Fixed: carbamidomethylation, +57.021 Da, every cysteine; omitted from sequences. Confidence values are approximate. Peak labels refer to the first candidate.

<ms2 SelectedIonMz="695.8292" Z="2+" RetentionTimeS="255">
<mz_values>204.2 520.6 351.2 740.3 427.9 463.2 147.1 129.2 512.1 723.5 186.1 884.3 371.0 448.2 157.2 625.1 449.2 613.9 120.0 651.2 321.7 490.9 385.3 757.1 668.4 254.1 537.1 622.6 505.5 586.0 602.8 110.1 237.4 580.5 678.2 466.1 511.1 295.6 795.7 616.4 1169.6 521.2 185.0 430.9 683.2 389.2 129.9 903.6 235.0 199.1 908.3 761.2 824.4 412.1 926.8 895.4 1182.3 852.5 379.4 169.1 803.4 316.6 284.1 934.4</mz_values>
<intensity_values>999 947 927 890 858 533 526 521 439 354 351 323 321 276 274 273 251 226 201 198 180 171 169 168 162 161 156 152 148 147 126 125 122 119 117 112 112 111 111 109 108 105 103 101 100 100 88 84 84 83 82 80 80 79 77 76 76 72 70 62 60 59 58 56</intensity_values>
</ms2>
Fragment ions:
147.1: y1 +K
204.2: y2 +G
351.2: y3 +F
466.1: y4 +D
537.1: y5 +A
651.2: y6 +N
254.1: b2 +RP
625.1: b5 +FSH
740.3: b6 +D
427.9: b7 2+ +N
463.2: b8 2+ +A
520.6: b9 2+ +D
186.1: y2-H2O
448.2: y4-H2O
908.3: b8-NH3
1169.6: b10-H2O
129.2: a1
110.1: immonium H
120.0: immonium F
Potential peptides:
1) RPFSHDNADFGK (99%)
Modifications: none
Monoisotopic mass: 1389.6426 Da
Precursor mass error: +0.9 ppm
Explained intensity: 57%
Bonds covered: 8 of 11
Observed mass: 1389.644 Da

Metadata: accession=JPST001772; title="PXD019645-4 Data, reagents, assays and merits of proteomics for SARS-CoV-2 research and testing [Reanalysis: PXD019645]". Spectral libraries for DIA and PRM assays of viral proteins were also generated. Digestion: trypsin. Mass spectrometer: Orbitrap Fusion Lumos. Fragment masses are of low resolution, good to about 0.5 m/z.